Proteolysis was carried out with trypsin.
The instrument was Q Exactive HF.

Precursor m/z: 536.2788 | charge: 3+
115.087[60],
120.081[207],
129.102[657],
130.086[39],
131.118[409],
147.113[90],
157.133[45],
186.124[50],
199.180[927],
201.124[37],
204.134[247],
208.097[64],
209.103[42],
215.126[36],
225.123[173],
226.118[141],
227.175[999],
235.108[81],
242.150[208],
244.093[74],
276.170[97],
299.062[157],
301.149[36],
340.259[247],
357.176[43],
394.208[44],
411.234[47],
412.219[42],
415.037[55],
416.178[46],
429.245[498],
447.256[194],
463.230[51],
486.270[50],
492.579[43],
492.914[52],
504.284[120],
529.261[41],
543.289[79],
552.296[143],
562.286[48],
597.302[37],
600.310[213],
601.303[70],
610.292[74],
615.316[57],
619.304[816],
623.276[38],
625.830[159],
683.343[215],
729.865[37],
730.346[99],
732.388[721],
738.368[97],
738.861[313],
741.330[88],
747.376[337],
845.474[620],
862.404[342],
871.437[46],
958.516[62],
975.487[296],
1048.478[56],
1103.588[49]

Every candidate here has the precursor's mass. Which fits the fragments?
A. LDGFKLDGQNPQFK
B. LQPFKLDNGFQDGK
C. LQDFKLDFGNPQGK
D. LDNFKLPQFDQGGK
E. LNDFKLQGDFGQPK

Answer: C
Matched fragment ions of the b and y series: 2 for A, 6 for B, 15 for C, 5 for D and 4 for E.

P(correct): 0.99
Peak assignments: 120.08 is immonium F | 129.10 is y1-H2O | 130.09 is y1-NH3 | 147.11 is y1 | 186.12 is y2-H2O | 204.13 is y2 | 215.13 is y4^2 | 225.12 is b2-NH3 | 242.15 is b2 | 357.18 is b3 | 411.23 is y4-H2O | 412.22 is y4-NH3 | 429.25 is y4 | 504.28 is internal DFKL | 543.29 is y5 | 552.30 is y10^2 | 600.31 is y6 | 615.32 is b5-NH3 | 625.83 is y11^2 | 683.34 is y12^2 | 730.35 is y7-NH3 | 738.37 is y13-H2O^2 | 738.86 is y13-NH3^2 | 747.38 is y7 | 862.40 is y8 | 975.49 is y9 | 1103.59 is y10